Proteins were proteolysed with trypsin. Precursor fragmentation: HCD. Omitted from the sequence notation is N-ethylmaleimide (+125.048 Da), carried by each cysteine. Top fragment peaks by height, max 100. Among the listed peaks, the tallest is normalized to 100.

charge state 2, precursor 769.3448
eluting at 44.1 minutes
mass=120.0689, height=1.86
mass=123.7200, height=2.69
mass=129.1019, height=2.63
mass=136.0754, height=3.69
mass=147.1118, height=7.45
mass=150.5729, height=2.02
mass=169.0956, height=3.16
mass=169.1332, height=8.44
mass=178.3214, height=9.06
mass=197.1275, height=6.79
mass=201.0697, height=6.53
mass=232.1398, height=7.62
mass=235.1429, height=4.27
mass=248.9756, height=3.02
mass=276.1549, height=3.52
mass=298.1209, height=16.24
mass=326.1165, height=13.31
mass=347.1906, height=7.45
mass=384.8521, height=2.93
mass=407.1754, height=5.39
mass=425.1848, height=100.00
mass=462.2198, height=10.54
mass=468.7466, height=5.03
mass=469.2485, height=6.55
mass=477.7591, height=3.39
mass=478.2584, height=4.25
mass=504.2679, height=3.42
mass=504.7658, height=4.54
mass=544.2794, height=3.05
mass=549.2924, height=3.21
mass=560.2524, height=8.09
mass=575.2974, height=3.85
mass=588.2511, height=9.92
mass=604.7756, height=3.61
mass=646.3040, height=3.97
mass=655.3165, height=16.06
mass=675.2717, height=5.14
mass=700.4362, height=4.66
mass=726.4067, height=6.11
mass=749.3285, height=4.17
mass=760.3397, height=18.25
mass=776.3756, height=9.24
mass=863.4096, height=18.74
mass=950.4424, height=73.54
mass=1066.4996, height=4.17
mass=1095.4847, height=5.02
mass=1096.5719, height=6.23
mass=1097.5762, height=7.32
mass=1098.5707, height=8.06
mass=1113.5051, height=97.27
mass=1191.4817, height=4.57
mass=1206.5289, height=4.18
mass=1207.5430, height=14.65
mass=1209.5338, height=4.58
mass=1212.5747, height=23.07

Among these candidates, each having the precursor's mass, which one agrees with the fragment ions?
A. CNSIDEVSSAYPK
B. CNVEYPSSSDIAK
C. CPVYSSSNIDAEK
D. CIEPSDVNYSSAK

The peptide is CPVYSSSNIDAEK (C).

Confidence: 0.99
Peak identities: y1 +K at 147.1118; y2 +E at 276.1549; y3 +A at 347.1906; y4 +D at 462.2198; y5 +I at 575.2974; y7 +SN at 776.3756; y8 +S at 863.4096; y9 +S at 950.4424; y10 +Y at 1113.5051; y11 +V at 1212.5747; y12 2+ +P at 655.3165; b2 +CP at 326.1165; b3 +V at 425.1848; b4 +Y at 588.2511; b5 +S at 675.2717; y1-H2O at 129.1019; y10-H2O at 1095.4847; y12-H2O 2+ at 646.3040; b3-H2O at 407.1754; a1 at 201.0697; a2 at 298.1209; a4 at 560.2524; precursor-H2O 2+ at 760.3397; int. PV-CO at 169.1332; int. PV at 197.1275; Imm-Y at 136.0754